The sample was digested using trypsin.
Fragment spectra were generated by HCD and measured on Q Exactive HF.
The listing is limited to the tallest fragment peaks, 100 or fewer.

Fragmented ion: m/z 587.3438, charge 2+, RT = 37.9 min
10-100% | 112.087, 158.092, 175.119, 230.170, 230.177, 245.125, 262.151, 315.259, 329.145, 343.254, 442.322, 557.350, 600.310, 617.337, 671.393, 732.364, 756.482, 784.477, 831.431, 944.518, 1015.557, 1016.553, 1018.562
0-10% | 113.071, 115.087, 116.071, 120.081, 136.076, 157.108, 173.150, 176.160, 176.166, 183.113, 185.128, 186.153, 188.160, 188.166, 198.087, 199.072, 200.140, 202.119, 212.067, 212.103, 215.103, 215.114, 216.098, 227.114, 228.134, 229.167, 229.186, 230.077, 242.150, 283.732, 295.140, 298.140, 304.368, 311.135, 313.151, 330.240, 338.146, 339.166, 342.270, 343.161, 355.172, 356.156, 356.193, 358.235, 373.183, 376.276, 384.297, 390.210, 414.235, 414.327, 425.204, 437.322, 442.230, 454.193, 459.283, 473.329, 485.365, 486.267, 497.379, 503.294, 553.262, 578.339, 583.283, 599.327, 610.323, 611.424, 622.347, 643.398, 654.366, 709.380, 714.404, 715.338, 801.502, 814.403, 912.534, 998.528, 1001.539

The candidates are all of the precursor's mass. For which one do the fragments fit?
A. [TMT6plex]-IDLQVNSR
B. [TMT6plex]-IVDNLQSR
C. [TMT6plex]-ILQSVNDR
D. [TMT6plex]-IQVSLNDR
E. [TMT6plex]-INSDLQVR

B = [TMT6plex]-IVDNLQSR.

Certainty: 0.99
Fragment annotation: [(175.119, "y_1"), (262.151, "y_2"), (390.210, "y_3"), (503.294, "y_4"), (617.337, "y_5"), (732.364, "y_6"), (831.431, "y_7"), (343.254, "b_1"), (442.322, "b_2"), (557.350, "b_3"), (671.393, "b_4"), (784.477, "b_5"), (912.534, "b_6"), (157.108, "y_1-H2O"), (158.092, "y_1-NH3"), (245.125, "y_2-NH3"), (373.183, "y_3-NH3"), (486.267, "y_4-NH3"), (599.327, "y_5-H2O"), (600.310, "y_5-NH3"), (715.338, "y_6-NH3"), (814.403, "y_7-NH3"), (654.366, "b_4-NH3"), (315.259, "a_1"), (414.327, "a_2"), (643.398, "a_4"), (756.482, "a_5"), (578.339, "parent-H2O^2"), (198.087, "QS-H2O internal"), (200.140, "NL-CO internal"), (215.103, "VD internal"), (216.098, "QS internal"), (228.134, "NL internal"), (230.077, "DN internal"), (242.150, "LQ internal"), (329.145, "VDN internal"), (343.161, "DNL internal"), (356.193, "NLQ internal"), (442.230, "VDNL internal"), (112.087, "immonium R-NH3"), (230.170, "whole tag")]